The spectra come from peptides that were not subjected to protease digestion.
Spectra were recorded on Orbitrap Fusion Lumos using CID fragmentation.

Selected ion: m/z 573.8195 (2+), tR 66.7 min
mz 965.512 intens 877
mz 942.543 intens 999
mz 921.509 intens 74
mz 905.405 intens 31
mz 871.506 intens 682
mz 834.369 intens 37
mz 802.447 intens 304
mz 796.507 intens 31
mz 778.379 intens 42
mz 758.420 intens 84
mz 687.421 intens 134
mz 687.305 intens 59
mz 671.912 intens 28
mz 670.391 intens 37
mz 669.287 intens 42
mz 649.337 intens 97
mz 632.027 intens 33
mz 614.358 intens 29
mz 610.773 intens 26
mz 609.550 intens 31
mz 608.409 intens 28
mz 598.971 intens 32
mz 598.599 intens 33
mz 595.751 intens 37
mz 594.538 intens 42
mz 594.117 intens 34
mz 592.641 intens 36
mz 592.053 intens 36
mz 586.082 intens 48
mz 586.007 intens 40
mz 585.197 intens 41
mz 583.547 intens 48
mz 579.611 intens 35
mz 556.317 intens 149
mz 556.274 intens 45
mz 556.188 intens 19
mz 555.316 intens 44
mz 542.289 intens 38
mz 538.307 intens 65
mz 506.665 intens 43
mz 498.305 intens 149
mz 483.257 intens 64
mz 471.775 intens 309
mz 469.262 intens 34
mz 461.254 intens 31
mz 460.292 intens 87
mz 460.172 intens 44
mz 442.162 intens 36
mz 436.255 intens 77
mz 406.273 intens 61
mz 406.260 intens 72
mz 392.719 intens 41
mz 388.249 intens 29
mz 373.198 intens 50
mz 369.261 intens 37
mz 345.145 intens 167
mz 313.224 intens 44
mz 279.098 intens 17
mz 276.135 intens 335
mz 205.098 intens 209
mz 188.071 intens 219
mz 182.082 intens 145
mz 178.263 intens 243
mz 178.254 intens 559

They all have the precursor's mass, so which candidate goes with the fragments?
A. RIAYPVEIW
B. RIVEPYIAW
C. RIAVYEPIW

B, peptide RIVEPYIAW.

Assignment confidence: very high, 98%
Fragment matches: 205.098 y1; 276.135 y2; 369.261 b3; 436.255 b7(2+); 471.775 b8(2+); 498.305 b4; 649.337 y5; 758.420 b6; 778.379 y6; 871.506 b7; 942.543 b8
Probably co-isolated: KLAFNLDYY [z=2] - 182.082 y1; 313.224 b3; 345.145 y2; 460.172 y3; 460.292 b4; 687.421 b6; 802.447 b7; 834.369 y6; 905.405 y7; 965.512 b8